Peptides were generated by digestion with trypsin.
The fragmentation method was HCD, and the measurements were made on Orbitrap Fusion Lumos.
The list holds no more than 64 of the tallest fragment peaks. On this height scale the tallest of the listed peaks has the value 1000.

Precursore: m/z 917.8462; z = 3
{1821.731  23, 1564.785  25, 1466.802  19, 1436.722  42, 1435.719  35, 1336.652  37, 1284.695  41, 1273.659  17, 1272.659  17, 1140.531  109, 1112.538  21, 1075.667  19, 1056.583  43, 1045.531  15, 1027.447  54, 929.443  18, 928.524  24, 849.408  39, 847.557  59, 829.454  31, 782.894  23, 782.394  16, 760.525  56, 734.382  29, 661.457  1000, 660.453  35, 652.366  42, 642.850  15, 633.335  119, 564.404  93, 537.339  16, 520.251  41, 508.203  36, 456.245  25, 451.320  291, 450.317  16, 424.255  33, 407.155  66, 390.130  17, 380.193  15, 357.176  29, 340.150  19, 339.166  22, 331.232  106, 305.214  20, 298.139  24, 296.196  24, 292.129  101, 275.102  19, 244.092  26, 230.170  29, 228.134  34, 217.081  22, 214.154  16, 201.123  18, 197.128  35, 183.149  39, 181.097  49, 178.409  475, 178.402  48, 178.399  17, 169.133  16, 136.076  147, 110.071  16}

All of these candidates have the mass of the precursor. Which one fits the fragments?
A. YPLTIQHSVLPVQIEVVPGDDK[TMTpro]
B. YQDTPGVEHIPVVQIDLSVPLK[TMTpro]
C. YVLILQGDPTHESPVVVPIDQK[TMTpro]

B; YQDTPGVEHIPVVQIDLSVPLK[TMTpro].

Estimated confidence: very high
Marked peaks: y3+ (661.46), y1+ (451.32), imm(Y) (136.08), internal PGVEHI (633.34), b10+ (1140.53), y3++ (331.23), b2+ (292.13), y2+ (564.40), b3+ (407.16), y5+ (847.56), y4+ (760.53), b9+ (1027.45), internal PVVQID (652.37), b13+ 13C (1436.72), internal PGVEH (520.25), b12+ (1336.65), b4+ (508.20), b13+ (1435.72), internal PV (197.13), internal VQ (228.13), internal PVVQ (424.26), internal QID (357.18), internal QD (244.09), internal VQID (456.25), internal PVV (296.20), b14++ 13C (782.89), internal DT (217.08), a10+ (1112.54), intact tag (305.21), y7+ (1075.67), b2-NH3+ (275.10), internal LS (201.12), b3-NH3+ (390.13), internal PVVQI (537.34), internal PV-CO (169.13), b14++ (782.39), imm(H) (110.07), internal EHI (380.19)